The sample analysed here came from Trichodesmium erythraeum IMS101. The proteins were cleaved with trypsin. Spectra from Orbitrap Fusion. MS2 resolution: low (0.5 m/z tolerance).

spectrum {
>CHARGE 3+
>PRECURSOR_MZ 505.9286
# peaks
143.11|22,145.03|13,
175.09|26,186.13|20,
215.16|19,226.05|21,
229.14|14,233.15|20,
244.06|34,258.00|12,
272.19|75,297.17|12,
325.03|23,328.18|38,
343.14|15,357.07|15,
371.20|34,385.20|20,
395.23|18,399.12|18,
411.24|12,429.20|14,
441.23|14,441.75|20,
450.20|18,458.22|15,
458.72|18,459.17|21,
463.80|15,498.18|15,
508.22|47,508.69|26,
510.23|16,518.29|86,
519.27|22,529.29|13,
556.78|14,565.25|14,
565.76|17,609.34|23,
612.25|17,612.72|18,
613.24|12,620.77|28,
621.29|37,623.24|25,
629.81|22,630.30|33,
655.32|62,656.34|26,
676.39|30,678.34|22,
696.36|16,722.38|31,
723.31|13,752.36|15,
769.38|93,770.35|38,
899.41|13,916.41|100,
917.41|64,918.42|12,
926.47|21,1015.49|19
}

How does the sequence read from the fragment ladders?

The precursor has m/z 505.9286 and charge 3+, which gives a neutral mass of 1514.764 Da.

Take water plus a proton (19.018) as the start and read the y series from the C-terminus:
y1 175.09: +156.07 = R
y2 272.19: +97.10 = P
y3 371.20: +99.01 = V
y4 518.29: +147.09 = F
y5 655.32: +137.03 = H
y6 769.38: +114.06 = N
y7 916.41: +147.03 = F
y8 1015.49: +99.08 = V
Spacing between the final y ion and MH+: 500.28 = an unresolved gap

These singly charged ions give only part of the sequence: {500.28}VFNHFVPR.

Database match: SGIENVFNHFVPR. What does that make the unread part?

SGIEN accounts for the 500.28 gap (calc. 500.223).
Whole peptide: calculated 1514.763 Da, measured 1514.764.

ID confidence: almost certain
Interpreted peaks:
b2 145.03
y1 175.09
y3++ 186.13
y2 272.19
y5++ 328.18
y3 371.20
y6++ 385.20
y7++ 459.17
y8++ 508.22
y4 518.29
y4 M+1 519.27
y9++ 565.76
b11++ 623.24
y10++ 630.30
y5 655.32
y5 M+1 656.34
y6-NH3 752.36
y6 769.38
y6 M+1 770.35
y7-NH3 899.41
y7 916.41
y7 M+1 917.41
y8 1015.49